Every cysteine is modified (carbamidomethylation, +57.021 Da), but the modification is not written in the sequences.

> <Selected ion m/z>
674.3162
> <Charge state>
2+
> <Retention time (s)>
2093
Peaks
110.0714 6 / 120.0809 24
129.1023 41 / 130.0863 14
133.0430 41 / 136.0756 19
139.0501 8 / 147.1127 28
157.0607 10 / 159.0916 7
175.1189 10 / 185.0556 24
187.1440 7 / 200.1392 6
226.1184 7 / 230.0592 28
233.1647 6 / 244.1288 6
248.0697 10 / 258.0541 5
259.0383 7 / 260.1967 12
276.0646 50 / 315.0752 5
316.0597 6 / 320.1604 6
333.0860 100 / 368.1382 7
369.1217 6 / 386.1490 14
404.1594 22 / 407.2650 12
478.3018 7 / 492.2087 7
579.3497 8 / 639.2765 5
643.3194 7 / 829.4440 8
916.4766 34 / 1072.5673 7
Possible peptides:
* CDGVSSYTAFIK [very strong, 99%]
Calculated monoisotopic mass: 1346.6177 Da; Precursor mass error: +0.1 ppm; Share of listed intensity explained: 70%; Bonds covered: 9 of 11; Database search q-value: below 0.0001; Species: Aliivibrio salmonicida; Measured neutral mass: 1346.618 Da
Fragment ions: 120.0809 -> immonium F; 129.1023 -> y1-H2O; 130.0863 -> y1-NH3; 133.0430 -> a1; 136.0756 -> immonium Y; 147.1127 -> y1; 226.1184 -> internal GVS-H2O; 244.1288 -> internal GVS; 248.0697 -> a2; 258.0541 -> b2-H2O; 260.1967 -> y2; 276.0646 -> b2; 315.0752 -> b3-H2O; 320.1604 -> internal TAF; 333.0860 -> b3; 407.2650 -> y3; 478.3018 -> y4; 579.3497 -> y5; 829.4440 -> y7; 916.4766 -> y8; 1072.5673 -> y10

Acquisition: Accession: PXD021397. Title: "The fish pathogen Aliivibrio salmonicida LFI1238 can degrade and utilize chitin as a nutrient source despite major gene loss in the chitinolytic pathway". This sample is of Aliivibrio salmonicida LFI1238 origin. Conditions of this sample: strain: LFI1238; medium: minimal medium with 1% beta-chitin as sole carbon source; time: mid-exponential phase. Peptides were generated by digestion with trypsin. Run on Q Exactive, fragmented with HCD.